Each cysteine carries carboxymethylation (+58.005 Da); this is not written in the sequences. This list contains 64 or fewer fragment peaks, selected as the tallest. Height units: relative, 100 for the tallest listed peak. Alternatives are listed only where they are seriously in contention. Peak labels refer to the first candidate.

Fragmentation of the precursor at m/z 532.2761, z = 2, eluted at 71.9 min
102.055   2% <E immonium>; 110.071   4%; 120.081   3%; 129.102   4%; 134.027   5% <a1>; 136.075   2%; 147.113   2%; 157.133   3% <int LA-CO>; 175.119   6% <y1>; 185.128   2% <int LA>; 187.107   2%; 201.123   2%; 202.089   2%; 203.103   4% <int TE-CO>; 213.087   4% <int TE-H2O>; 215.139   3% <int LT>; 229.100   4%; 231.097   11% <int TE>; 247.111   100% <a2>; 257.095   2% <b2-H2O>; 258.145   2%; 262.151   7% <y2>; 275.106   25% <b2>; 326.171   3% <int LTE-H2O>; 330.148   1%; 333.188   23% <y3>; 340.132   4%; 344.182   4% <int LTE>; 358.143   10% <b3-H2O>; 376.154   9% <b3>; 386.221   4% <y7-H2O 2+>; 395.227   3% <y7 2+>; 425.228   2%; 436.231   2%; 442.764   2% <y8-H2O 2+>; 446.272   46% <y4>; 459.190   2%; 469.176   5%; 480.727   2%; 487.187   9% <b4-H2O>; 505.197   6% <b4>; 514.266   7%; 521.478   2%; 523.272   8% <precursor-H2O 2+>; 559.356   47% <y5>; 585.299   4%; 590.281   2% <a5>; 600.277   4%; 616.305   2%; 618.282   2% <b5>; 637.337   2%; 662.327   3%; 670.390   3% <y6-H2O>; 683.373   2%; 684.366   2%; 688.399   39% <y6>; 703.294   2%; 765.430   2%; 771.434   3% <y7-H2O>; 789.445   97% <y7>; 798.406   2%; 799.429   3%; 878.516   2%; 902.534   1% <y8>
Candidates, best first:
#1 CLTEILASR - 0.99
Mods: only the fixed ones; Calculated mass: 1062.5379 Da; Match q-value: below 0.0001; Neutral mass: 1062.538 Da; Order taken from the database: none

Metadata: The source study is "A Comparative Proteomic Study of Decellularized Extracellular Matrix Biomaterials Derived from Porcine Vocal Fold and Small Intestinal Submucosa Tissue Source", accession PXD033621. This sample is of Sus scrofa origin. Sample conditions: material: vocal fold; treatment: native (not decellularized). Proteins were proteolysed with trypsin. Mass spectrometer: Orbitrap Fusion.